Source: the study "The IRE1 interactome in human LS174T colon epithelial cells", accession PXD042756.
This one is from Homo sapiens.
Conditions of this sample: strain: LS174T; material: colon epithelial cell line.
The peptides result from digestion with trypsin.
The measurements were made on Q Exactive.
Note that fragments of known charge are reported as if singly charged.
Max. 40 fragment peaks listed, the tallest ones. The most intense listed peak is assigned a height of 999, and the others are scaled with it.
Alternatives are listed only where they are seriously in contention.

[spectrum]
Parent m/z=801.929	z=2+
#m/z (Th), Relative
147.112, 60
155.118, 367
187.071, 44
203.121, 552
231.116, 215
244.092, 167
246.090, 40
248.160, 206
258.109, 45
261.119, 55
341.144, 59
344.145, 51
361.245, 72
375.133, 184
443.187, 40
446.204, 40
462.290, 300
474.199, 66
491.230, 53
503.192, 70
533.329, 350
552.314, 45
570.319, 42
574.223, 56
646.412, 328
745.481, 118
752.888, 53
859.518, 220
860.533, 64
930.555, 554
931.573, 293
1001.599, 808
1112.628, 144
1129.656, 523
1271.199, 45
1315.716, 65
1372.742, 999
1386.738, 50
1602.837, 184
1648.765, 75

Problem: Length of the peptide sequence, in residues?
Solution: It has 16 residues.

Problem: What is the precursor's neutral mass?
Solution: With 1.00728 as the proton mass, (m/z − 1.00728) × 2 = 1601.843 Da.

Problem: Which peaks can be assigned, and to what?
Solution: 147.112 (y1 +K) | 248.160 (y2 +T) | 361.245 (y3 +I) | 462.290 (y4 +T) | 533.329 (y5 +A) | 646.412 (y6 +L) | 745.481 (y7 +V) | 859.518 (y8 +N) | 930.555 (y9 +A) | 1001.599 (y10 +A) | 1129.656 (y11 +Q) | 1315.716 (y13 +GE) | 1372.742 (y14 +G) | 231.116 (b2 +VM) | 474.199 (b5 +GGE) | 1112.628 (y11-NH3) | 203.121 (a2) | 446.204 (a5) | 187.071 (int GE) | 244.092 (int GGE) | 246.090 (int MGG) | 258.109 (int EQ) | 375.133 (int MGGE)

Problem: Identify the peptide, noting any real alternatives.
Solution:
* VMGGEQAANVLATITK | near certain, 99%